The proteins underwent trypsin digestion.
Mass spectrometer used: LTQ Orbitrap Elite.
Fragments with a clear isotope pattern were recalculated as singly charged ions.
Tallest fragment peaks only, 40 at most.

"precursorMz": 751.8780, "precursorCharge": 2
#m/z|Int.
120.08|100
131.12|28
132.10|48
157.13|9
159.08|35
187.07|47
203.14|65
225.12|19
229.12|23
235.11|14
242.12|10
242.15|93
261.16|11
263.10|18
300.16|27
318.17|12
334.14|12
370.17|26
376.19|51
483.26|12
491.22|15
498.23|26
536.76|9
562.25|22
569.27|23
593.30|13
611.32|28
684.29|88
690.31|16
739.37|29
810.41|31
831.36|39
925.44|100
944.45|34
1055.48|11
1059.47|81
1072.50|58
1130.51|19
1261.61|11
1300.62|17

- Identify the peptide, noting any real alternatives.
  IQPGSQQADFLDAL
P(correct): 0.99

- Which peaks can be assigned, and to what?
  120.08: immonium F
132.10: y1
159.08: AD-CO internal
187.07: AD internal
203.14: y2
225.12: b2-NH3
229.12: LD internal
235.11: DF-CO internal
242.12: PGS internal
242.15: b2
261.16: FL internal
263.10: DF internal
300.16: y3-H2O
318.17: y3
334.14: ADF internal
370.17: QPGS internal
376.19: DFL internal
483.26: b5
491.22: DFLD internal
498.23: PGSQQ internal
569.27: PGSQQA internal
593.30: b6-H2O
611.32: b6
739.37: b7
810.41: b8
925.44: b9
1055.48: b10-NH3
1072.50: b10
1261.61: y12
1300.62: b12

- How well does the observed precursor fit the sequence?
  The error is +0.1 ppm, given a calculated m/z of 751.8779.